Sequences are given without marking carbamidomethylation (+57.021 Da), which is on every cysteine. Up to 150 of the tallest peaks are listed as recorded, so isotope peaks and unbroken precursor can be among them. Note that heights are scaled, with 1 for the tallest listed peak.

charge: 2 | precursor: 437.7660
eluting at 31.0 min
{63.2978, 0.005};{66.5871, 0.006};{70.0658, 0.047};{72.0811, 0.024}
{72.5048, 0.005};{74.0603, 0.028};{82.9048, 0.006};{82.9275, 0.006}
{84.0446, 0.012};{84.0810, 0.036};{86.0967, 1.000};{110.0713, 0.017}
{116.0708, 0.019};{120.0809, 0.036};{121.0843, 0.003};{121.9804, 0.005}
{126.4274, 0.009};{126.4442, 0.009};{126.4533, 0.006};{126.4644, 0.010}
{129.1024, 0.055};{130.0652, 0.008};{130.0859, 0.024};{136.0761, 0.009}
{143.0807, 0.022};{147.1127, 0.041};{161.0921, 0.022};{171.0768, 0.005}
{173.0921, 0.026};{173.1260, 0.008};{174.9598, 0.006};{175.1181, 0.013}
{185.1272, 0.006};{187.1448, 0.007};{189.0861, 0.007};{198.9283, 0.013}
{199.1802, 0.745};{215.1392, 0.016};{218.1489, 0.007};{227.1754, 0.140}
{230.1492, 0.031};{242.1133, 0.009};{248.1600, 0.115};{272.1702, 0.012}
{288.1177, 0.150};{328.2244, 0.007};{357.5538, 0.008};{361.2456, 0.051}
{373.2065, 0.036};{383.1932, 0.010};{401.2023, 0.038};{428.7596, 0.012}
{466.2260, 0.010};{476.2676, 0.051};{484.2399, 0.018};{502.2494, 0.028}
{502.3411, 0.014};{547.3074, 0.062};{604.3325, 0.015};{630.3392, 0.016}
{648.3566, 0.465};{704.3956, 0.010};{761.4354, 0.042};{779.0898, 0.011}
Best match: LITADLTK [confident, 99%]
Modifications: none; Calculated mass: 873.5171 Da; Precursor mass error: +0.4 ppm; Matched intensity: 86%; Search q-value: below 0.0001; Source protein: cAMP-dependent protein kinase (SMACR_07080, A0A8S8ZHK5); Location: 453-460; Species: Sordaria macrospora; Observed mass: 873.517 Da
Fragment ions: immonium L/I 86.0967, a2 199.1802, y6 648.3566, internal-TAD 288.1177, b2 227.1754, y2 248.1600, y5 547.3074, y1-H2O 129.1024, y3 361.2456, y4 476.2676, y7 761.4354, y1 147.1127, internal-ITAD 401.2023, immonium K-NH3 84.0810, y2-H2O 230.1492, immonium T 74.0603, internal-TA 173.0921, y1-NH3 130.0859, internal-IT 215.1392, y6-H2O 630.3392, parent-H2O++ 428.7596, internal-IT-CO 187.1448, b3 328.2244

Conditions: The sample was sourced from Sordaria macrospora. Digestion enzyme: trypsin.